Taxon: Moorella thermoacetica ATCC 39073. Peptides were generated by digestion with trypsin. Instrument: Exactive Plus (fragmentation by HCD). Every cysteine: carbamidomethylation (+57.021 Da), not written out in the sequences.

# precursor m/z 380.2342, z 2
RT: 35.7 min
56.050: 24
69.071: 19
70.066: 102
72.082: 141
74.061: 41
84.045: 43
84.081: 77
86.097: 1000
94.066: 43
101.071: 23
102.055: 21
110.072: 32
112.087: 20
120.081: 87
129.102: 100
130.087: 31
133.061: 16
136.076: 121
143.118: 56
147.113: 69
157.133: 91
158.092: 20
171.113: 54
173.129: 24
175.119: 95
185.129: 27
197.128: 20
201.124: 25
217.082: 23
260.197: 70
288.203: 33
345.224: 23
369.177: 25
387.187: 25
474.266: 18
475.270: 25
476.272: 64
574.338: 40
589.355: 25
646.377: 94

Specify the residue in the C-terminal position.
Residue: lysine (K).

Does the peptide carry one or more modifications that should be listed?
None to report.

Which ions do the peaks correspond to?
- y1, 147.113
- y2, 260.197
- y4, 476.272
- y5, 589.355
- y6, 646.377
- b2, 171.113
- y1-H2O, 129.102
- y1-NH3, 130.087
- a2, 143.118
- int. IS-CO, 173.129
- int. IS, 201.124
- int. SE, 217.082
- int. GISE, 387.187
- immonium E-H2O, 84.045
- immonium K-NH3, 84.081
- immonium L/I, 86.097
- immonium E, 102.055

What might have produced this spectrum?
LGISEIK - almost certain, 99%